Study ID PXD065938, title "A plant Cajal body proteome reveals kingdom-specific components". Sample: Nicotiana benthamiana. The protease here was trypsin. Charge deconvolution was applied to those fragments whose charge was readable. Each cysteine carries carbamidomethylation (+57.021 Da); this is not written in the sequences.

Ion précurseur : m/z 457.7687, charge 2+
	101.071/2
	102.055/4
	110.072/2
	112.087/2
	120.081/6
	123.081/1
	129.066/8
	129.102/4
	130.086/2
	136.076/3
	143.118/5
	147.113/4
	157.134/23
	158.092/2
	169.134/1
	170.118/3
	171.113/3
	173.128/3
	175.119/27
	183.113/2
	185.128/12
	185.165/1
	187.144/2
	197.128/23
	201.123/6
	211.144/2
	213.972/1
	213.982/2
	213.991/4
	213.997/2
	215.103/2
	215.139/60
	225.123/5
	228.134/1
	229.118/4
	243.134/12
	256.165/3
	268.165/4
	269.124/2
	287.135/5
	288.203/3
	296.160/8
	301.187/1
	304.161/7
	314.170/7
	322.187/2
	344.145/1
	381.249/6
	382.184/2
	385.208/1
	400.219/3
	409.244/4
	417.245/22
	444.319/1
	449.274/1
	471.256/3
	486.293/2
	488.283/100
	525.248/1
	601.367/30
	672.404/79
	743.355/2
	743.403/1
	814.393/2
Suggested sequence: EIAIALER
Certainty: 0.99
Calculated monoisotopic mass: 913.5233 Da
Precursor mass error: -0.5 ppm
Share of listed intensity explained: 76%
Bond coverage: 6 of 7
Neutral mass: 913.523 Da
Order not shown by the fragments: E1-I2
Assigned peaks: [(175.119, "y1"), (304.161, "y2"), (417.245, "y3"), (488.283, "y4"), (601.367, "y5"), (301.187, "y5++"), (672.404, "y6"), (243.134, "b2"), (314.170, "b3"), (158.092, "y1-NH3"), (287.135, "y2-NH3"), (400.219, "y3-NH3"), (471.256, "y4-NH3"), (225.123, "b2-H2O"), (296.160, "b3-H2O"), (409.244, "b4-H2O"), (102.055, "a1"), (215.139, "a2"), (157.134, "internal IA-CO"), (185.128, "internal IA"), (256.165, "internal AIA"), (112.087, "R-NH3 immonium")]